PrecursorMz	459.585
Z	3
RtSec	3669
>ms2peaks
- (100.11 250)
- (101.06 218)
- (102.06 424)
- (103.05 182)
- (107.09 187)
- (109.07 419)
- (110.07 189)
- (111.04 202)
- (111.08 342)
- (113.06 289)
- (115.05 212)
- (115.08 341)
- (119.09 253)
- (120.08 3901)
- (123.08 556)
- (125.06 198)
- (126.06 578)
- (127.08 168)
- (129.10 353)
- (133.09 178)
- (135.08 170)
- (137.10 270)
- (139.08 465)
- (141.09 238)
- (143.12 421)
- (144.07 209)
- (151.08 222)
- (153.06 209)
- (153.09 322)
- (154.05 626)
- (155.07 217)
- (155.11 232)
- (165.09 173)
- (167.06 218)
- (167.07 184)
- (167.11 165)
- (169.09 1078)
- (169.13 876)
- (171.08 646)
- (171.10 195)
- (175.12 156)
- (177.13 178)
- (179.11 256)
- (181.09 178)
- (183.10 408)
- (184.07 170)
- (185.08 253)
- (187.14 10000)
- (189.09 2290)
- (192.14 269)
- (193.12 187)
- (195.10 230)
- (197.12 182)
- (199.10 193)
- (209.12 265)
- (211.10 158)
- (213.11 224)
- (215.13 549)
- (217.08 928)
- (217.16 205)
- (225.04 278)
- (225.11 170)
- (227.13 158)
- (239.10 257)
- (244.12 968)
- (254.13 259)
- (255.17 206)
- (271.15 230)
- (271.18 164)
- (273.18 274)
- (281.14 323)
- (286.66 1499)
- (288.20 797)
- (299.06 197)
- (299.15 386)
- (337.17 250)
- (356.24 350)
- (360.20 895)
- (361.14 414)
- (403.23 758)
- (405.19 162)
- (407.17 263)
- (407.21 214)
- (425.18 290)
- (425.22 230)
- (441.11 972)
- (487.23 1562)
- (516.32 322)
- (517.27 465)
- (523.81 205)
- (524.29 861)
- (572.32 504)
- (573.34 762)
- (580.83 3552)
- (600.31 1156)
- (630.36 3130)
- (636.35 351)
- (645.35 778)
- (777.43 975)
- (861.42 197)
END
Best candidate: SENRIFGGLDRL 0.99
PTMs: none
Theoretical neutral mass: 1375.7208 Da
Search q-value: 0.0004
Protein: Acidic leucine-rich nuclear phosphoprotein 32 family member B (Anp32b, Q9EST5)
Position in protein: 72-83
Species: Mus musculus
Order taken from the database: R11-L12
Peak annotations: {"102.06": "imm(E)", "120.08": "imm(F)", "189.09": "a2", "217.08": "b2", "244.12": "b4++", "271.18": "y2-NH3", "288.20": "y2", "403.23": "y3", "487.23": "b4", "516.32": "y4", "523.81": "y9++", "572.32": "y10-NH3++", "573.34": "y5", "580.83": "y10++", "600.31": "b5", "630.36": "y6", "636.35": "y11-H2O++", "645.35": "y11++", "777.43": "y7", "861.42": "b8"}

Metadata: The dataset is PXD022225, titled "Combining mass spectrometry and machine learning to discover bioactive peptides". Sample organism: Mus musculus. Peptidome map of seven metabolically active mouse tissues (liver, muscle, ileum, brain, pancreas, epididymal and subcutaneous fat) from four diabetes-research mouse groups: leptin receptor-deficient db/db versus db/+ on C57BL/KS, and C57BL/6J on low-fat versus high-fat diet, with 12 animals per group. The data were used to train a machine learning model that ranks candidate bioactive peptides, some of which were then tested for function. Sample details: material: brain; strain: C57BL/KS; genotype: Lepr db/+; health: lean control; time: age 15 weeks. Note that the peptides were measured with no protease digestion. Fragment ions were generated by HCD.